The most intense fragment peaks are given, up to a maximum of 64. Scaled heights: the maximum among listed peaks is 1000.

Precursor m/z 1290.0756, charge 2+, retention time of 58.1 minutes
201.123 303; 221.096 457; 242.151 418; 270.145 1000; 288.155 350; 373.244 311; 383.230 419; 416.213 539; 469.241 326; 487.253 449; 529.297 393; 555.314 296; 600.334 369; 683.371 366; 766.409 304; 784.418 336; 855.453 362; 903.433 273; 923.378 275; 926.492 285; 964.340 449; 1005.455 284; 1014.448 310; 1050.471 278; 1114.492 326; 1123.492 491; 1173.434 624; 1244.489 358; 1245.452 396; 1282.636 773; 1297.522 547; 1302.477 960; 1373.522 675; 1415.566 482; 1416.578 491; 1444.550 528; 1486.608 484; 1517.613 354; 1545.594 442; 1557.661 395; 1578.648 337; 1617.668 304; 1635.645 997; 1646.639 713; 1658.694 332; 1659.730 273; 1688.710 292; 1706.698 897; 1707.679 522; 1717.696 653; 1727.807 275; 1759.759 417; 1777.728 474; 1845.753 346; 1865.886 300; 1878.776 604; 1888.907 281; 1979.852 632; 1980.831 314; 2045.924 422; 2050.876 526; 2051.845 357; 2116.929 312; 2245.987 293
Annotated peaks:
| m/z | ion |
|---|---|
| 221.096 | y2 +MA |
| 1297.522 | y12 |
| 1578.648 | y15 +SGH |
| 1635.645 | y16 +G |
| 1706.698 | y17 +A |
| 1777.728 | y18 +A |
| 1878.776 | y19 +T |
| 2050.876 | y21 +AT |
| 201.123 | b2 +IS |
| 288.155 | b3 +S |
| 529.297 | b5 +IQ |
| 600.334 | b6 +A |
| 1282.636 | b14 |
| 1727.807 | b18 |
| 2045.924 | b21 +C(+57.02)SA |
| 2116.929 | b22 +A |
| 2245.987 | b23 +E |
| 1123.492 | b23(2+) |
| 1416.578 | y13-H2O |
| 270.145 | b3-H2O |
| 383.230 | b4-H2O |
| 683.371 | b7-H2O |
| 784.418 | b8-H2O |
| 855.453 | b9-H2O |
| 926.492 | b10-H2O |
| 1014.448 | b21-H2O(2+) |
| 1050.471 | b22-NH3(2+) |
| 1114.492 | b23-H2O(2+) |
| 242.151 | int. IQ |
| 416.213 | int. SSIQ |
Potential peptides: {"ISSIQATTAAGSGHPTSC(+57.02)C(+57.02)SAAEIMA": "very strong"}
Calculated mass: 2578.1462 Da
Intensity explained: 49%
Bond coverage: 15 of 25
From protein: Transketolase (TKT, P29401)
Protein positions: 24-49
Species: Homo sapiens

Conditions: The specimen is from Homo sapiens. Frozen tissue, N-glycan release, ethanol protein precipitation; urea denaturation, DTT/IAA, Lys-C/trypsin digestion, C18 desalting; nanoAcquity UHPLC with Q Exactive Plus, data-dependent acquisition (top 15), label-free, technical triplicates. Experimental condition: material: lung tissue; clinical group: lung adenocarcinoma tumor; method: nanoLC-MS/MS, Q Exactive Plus, data-dependent, label-free. Dissociation method: HCD.